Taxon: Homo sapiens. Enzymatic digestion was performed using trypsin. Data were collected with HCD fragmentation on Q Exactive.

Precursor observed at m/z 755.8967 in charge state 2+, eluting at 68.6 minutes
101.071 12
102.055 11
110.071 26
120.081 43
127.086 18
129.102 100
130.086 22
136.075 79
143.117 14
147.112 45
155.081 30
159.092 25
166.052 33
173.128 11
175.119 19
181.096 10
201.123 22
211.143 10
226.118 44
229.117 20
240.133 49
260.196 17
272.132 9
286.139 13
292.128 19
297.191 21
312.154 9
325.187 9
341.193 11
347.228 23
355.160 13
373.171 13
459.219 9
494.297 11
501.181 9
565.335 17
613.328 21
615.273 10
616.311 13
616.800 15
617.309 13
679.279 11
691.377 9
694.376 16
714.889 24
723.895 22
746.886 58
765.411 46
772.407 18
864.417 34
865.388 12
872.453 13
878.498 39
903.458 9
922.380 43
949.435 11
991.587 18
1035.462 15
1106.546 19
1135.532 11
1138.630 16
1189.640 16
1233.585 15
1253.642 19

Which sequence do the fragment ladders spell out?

Given a precursor m/z of 755.8967 and a charge of 2+, the neutral mass equals 1509.779 Da.

y series (read from the C-terminus; start 19.018, water plus a proton):
y1 147.112: +128.094 = K
y2 260.196: +113.084 = L/I
y3 347.228: +87.032 = S
y4 494.297: +147.069 = F
y5 565.335: +71.038 = A
y6 694.376: +129.041 = E
y7 765.411: +71.035 = A
y8 878.498: +113.087 = L/I
y9 991.587: +113.089 = L/I
y11 1253.642: +262.055 = perhaps D + M(+15.99) (order unknown)
Step from the final y ion to the whole peptide (MH+): 257.14 = perhaps E + K, or R + T (order unknown)

So far the sequence reads [257.14][262.055]LLAEAFSLK, with masses in place of the unread parts. Leu and Ile weigh the same, so both are written L.

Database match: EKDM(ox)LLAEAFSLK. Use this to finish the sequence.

EK weighs 257.138, for the gap of 257.14.
DM(ox) weighs 262.062, for the gap of 262.055.
Whole peptide: calculated 1509.775 Da, measured 1509.779.

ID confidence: almost certain, 99%
Matched peaks: y1 = 147.112, y2 = 260.196, y3 = 347.228, y4 = 494.297, y5 = 565.335, y6 = 694.376, y7 = 765.411, y8 = 878.498, y9 = 991.587, y11 = 1253.642, y12++ = 691.377, b3 = 373.171, y1-H2O = 129.102, y1-NH3 = 130.086, y11-CH4SO = 1189.640, b2-H2O = 240.133, b3-H2O = 355.160, b11-H2O = 1233.585, a1 = 102.055, prec-CH4SO++ = 723.895, prec-H2O++ = 746.886, imm. F = 120.081
Further peaks fit a co-eluting peptide: GPAVGIDLGTTYSC(cam)VGVFQHGK, 3+, precursor 755.05. Ions: b2 = 155.081, b3 = 226.118, b4 = 325.187, y3 = 341.193, y7 = 772.407